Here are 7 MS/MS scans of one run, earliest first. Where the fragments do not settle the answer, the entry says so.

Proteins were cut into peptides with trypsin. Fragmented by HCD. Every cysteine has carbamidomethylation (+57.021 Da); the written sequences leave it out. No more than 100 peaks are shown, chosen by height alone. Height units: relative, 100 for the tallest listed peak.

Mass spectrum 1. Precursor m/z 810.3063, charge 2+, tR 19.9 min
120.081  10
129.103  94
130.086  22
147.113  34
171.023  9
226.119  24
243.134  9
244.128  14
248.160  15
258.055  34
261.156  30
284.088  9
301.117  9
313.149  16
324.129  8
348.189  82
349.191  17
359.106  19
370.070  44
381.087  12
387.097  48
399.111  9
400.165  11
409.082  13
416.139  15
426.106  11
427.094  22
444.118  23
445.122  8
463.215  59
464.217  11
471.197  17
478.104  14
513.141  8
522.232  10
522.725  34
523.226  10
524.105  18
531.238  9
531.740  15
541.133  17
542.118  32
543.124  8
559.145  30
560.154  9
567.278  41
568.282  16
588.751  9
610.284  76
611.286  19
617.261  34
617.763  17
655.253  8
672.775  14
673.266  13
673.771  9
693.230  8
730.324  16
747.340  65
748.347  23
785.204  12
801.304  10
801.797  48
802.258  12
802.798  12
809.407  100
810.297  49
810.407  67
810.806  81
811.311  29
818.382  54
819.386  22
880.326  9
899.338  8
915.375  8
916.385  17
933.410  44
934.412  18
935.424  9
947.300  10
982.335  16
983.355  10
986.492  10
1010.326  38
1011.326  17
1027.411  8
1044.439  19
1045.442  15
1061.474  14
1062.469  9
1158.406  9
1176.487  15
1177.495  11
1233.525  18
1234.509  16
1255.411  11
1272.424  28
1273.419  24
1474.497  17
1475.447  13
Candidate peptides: {"CN[Ammonia-loss]EGDQDAHFDSNK": "75%"}
Fragment matches: imm F (120.081) | y1-H2O (129.103) | y1-NH3 (130.086) | y1 (147.113) | y2-NH3 (244.128) | b2 (258.055) | y2 (261.156) | int. N[Ammonia-loss]EG (284.088) | int. GDQ (301.117) | int. DAH (324.129) | y3 (348.189) | y3 iso1 (349.191) | a3 (359.106) | b3-NH3 (370.070) | b3 (387.097) | int. GDQD (416.139) | b4-H2O (426.106) | b4-NH3 (427.094) | b4 (444.118) | b4 iso1 (445.122) | y4 (463.215) | y4 iso1 (464.217) | int. DAHF (471.197) | y9-H2O^2 (522.232) | y9-NH3^2 (522.725) | y9-NH3^2 iso1 (523.226) | y9^2 (531.238) | b5-H2O (541.133) | b5-NH3 (542.118) | b5-NH3 iso1 (543.124) | b5 (559.145) | b5 iso1 (560.154) | y10^2 (588.751) | y5 (610.284) | y5 iso1 (611.286) | y11^2 (617.261) | y11^2 iso1 (617.763) | y12-H2O^2 (672.775) | y12-NH3^2 (673.266) | y12-NH3^2 iso1 (673.771) | y6-NH3 (730.324) | y6 (747.340) | y6 iso1 (748.347) | b7-NH3 (785.204) | parent-H2O^2 (801.304) | parent-NH3^2 (801.797) | y7 (818.382) | y7 iso1 (819.386) | y8-NH3 (916.385) | y8 (933.410) | y8 iso1 (934.412) | a9 (982.335) | b9 (1010.326) | b9 iso1 (1011.326) | y9-NH3 (1044.439) | y9-NH3 iso1 (1045.442) | y9 (1061.474) | y9 iso1 (1062.469) | y10 (1176.487) | y10 iso1 (1177.495) | y11 (1233.525) | b11-NH3 (1255.411) | b11 (1272.424) | b11 iso1 (1273.419)

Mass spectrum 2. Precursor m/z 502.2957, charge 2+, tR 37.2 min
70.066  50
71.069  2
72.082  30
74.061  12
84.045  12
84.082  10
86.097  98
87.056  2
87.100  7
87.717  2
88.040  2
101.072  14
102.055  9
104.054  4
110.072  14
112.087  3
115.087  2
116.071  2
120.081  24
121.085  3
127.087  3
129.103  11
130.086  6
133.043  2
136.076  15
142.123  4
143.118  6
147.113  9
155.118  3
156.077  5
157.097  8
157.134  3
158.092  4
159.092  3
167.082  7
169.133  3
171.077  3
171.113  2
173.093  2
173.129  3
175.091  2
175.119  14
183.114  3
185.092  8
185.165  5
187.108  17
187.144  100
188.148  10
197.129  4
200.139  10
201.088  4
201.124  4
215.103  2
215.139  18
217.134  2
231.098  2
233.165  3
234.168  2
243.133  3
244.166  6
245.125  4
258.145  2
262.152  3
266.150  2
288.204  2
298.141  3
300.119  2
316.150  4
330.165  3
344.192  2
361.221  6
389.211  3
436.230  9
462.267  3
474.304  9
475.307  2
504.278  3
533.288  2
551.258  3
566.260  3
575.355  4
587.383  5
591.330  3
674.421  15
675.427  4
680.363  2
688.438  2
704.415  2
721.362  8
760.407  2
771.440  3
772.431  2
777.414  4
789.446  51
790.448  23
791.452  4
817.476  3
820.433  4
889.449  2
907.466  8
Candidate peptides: {"TIDSLIVSR": "99%"}
Fragment matches: imm V (72.082) | a1 (74.061) | imm L/I (86.097) | imm L/I iso1 (87.100) | imm D (88.040) | imm R-NH3 (112.087) | y1-NH3 (158.092) | int. SL-CO (173.129) | y1 (175.119) | int. SL-H2O (183.114) | int. VS (187.108) | a2 (187.144) | a2 iso1 (188.148) | b2-H2O (197.129) | int. SL (201.124) | b2 (215.139) | y2-NH3 (245.125) | y2 (262.152) | int. IDS-H2O (298.141) | int. IDS (316.150) | b3 (330.165) | y3-NH3 (344.192) | y3 (361.221) | y4 (474.304) | y4 iso1 (475.307) | y5 (587.383) | y6 (674.421) | y6 iso1 (675.427) | y7-H2O (771.440) | y7-NH3 (772.431) | y7 (789.446) | y7 iso1 (790.448) | y7 iso2 (791.452)

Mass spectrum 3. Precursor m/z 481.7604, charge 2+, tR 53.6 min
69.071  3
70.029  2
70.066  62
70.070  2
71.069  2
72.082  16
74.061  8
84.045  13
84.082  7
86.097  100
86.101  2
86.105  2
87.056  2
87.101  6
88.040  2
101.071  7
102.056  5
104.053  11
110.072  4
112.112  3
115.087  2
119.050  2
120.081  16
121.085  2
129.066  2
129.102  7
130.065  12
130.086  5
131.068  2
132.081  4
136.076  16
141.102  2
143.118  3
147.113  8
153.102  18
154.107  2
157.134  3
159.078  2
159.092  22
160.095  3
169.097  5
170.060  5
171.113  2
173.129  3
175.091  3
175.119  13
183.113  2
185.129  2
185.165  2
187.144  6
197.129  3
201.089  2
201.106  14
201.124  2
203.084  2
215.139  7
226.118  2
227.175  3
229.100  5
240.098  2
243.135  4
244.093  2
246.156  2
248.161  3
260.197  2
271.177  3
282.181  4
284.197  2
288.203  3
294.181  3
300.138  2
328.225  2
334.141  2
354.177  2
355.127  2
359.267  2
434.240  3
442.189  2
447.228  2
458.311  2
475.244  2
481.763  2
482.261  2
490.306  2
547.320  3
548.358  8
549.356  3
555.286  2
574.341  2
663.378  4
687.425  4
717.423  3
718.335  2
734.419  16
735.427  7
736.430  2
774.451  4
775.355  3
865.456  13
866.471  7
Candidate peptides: {"PMADFLLR": "80%"}
Fragment matches: imm P (70.066) | imm P iso1 (71.069) | imm L/I (86.097) | imm D (88.040) | imm M (104.053) | imm F (120.081) | imm F iso1 (121.085) | int. MA-CO (175.091) | y1 (175.119) | a2 (201.106) | int. MA (203.084) | int. LL (227.175) | b2 (229.100) | y2-NH3 (271.177) | y2 (288.203) | b3 (300.138) | int. ADF (334.141) | parent^2 (481.763) | parent^2 iso1 (482.261) | y4 (548.358) | y4 iso1 (549.356) | y5 (663.378) | y6 (734.419) | y6 iso1 (735.427) | y6 iso2 (736.430) | y7 (865.456)

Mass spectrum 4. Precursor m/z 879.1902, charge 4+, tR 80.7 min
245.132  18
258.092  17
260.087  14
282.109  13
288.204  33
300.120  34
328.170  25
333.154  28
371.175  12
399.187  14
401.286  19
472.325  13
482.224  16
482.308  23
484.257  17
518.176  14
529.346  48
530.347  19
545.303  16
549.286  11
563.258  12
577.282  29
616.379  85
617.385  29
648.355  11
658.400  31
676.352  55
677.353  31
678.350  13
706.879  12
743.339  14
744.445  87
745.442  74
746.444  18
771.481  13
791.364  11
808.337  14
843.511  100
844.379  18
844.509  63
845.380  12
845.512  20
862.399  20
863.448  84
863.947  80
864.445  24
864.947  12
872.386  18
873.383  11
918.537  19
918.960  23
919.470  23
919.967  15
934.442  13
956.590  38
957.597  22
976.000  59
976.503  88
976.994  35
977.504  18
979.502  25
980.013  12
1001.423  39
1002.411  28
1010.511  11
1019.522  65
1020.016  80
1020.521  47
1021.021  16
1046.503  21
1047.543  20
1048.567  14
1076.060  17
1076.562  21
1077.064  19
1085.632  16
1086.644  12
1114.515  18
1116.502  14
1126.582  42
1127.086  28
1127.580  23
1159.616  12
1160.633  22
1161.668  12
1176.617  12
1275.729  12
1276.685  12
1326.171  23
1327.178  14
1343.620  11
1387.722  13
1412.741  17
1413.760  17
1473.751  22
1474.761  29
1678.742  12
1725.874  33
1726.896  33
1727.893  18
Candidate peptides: {"MTIAGTTDAPSDVTLSPQPTDHDIEFILQEIR via the M+2 peak": "90%"}
Fragment matches: int. PSD-H2O (282.109) | y2 (288.204) | int. PSD (300.120) | b3-H2O (328.170) | int. PSDV (399.187) | y4 (545.303) | y5 (658.400) | y11^2 (706.879) | y6 (771.481) | b8 (791.364) | b9-H2O (844.379) | b9-H2O iso1 (845.380) | b9 (862.399) | y14^2 (863.448) | y14^2 iso1 (863.947) | y14^2 iso2 (864.445) | y14^2 iso3 (864.947) | y7 (918.537) | y15-NH3^2 (918.960) | y15-NH3^2 iso1 (919.470) | y15-NH3^2 iso2 (919.967) | y16^2 (976.000) | y16^2 iso1 (976.503) | y17-H2O^2 (1010.511) | y17^2 (1019.522) | y17^2 iso1 (1020.016) | y17^2 iso2 (1020.521) | y17^2 iso3 (1021.021) | b11 (1046.503) | y18^2 (1076.060) | y18^2 iso1 (1076.562) | y18^2 iso2 (1077.064) | y19^2 (1126.582) | y19^2 iso1 (1127.086) | y19^2 iso2 (1127.580) | b14-H2O (1343.620) | y11 (1412.741) | y14 (1725.874)

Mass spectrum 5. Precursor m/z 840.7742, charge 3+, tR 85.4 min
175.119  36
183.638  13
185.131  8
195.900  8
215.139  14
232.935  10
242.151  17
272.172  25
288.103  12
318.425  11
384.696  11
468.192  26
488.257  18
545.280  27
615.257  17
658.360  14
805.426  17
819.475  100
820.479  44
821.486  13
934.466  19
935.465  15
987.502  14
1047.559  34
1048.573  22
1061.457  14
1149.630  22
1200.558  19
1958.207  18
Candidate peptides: {"LAGILMDNWADAVTTQPSSFLIR via the M+1 peak": "90%"}
Fragment matches: y1 (175.119) | b2 (185.131) | b3 (242.151) | y7 (819.475) | y7 iso1 (820.479) | y7 iso2 (821.486) | y10 (1149.630)

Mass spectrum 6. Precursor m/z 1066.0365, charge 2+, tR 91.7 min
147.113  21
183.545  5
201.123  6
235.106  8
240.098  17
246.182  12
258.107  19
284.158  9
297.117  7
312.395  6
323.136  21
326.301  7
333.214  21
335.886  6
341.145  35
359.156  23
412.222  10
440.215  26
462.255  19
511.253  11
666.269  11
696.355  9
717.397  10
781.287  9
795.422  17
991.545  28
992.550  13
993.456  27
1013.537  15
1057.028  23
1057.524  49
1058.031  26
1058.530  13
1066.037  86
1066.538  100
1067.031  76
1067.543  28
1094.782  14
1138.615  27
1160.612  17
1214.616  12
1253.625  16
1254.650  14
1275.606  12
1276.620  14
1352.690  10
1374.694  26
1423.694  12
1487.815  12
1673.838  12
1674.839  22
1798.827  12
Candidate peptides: {"EQTVADLVDFPVSFVESVK with a sodium ion in place of a proton (+21.982 Da) (unlocalised)": "90%"}
Fragment matches: y1 (147.113) | int. TV (201.123) | int. SF (235.106) | b2-H2O (240.098) | y2 (246.182) | b2 (258.107) | int. PVS (284.158) | y3 (333.214) | b3-H2O (341.145) | b3 (359.156) | b4-H2O (440.215) | y4 (462.255) | b5-H2O (511.253) | b6 (666.269) | y7 (795.422) | y9 (991.545) | y9 iso1 (992.550) | b9 (993.456) | parent-H2O^2 (1057.028) | parent-NH3^2 (1057.524) | parent-NH3^2 iso1 (1058.031) | parent-NH3^2 iso2 (1058.530) | parent^2 (1066.037) | parent^2 iso1 (1066.538) | parent^2 iso2 (1067.031) | y10 (1138.615) | y11 (1253.625) | y12 (1352.690) | b13 (1423.694) | y15 (1673.838) | y15 iso1 (1674.839) | b16 (1798.827)

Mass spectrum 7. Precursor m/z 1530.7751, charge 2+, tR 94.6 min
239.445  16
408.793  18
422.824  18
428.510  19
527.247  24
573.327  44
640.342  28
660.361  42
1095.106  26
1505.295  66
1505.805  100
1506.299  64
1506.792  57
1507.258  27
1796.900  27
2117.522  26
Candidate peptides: {"AQLQELREHIQEEVKHHEGQLENHK via the M+1 peak": "45%"}
Fragment matches: y4 (527.247) | y5 (640.342)